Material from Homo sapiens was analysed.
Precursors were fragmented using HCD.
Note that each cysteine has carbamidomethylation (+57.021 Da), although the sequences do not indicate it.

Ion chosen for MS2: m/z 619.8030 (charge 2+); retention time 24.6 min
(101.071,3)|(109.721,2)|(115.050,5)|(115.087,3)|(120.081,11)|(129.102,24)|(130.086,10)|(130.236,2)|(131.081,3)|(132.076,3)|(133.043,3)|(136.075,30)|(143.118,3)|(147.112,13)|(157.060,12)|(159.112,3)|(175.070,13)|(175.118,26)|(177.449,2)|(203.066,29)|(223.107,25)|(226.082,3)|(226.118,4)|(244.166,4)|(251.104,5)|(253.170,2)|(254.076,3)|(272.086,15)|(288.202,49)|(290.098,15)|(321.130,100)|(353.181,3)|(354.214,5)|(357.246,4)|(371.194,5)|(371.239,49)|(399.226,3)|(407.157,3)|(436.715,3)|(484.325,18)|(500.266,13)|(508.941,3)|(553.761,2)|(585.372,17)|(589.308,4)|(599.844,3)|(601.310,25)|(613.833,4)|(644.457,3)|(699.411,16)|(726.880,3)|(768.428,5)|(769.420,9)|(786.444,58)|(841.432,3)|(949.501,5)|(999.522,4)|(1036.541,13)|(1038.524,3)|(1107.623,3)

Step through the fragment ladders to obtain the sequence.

The uncharged mass of the precursor at m/z 619.8030 (2+) is 1237.591 Da.

y ladder as read from the C-terminus, with water plus a proton (19.018) as the base:
y1 175.118: +156.100 = R
y3 371.239: +196.121 = a gap, perhaps P + V
y4 484.325: +113.086 = L/I
y5 585.372: +101.047 = T
y6 699.411: +114.039 = N
y7 786.444: +87.033 = S
y8 949.501: +163.057 = Y
y9 1036.541: +87.040 = S
What is left from the last y ion to MH+: 202.06 = a gap, perhaps A + M, or D + S

b series, N-terminal residue first, counted from a proton (1.007):
b2 203.066: +202.059 = a gap, perhaps A + M, or D + S
b3 290.098: +87.032 = S

From these steps alone: (202.059 Da)SYSNTL(196.121 Da)R. L stands for leucine or isoleucine, which have the same mass.

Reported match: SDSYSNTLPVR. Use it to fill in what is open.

The gap of 202.059 is SD, calculated 202.059.
The gap of 196.121 is PV, calculated 196.121.
Whole peptide: calculated 1237.594 Da, measured 1237.591.

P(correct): 99%
Fragment assignments: 786.44 -> y7, 371.24 -> y3, 136.08 -> immonium Y, 203.07 -> b2, 175.12 -> y1, 223.11 -> int. SY-CO, 484.33 -> y4, 585.37 -> y5, 699.41 -> y6, 272.09 -> b3-H2O, 290.10 -> b3, 1036.54 -> y9, 175.07 -> a2, 769.42 -> y7-NH3, 768.43 -> y7-H2O, 949.50 -> y8, 251.10 -> int. SY, 354.21 -> y3-NH3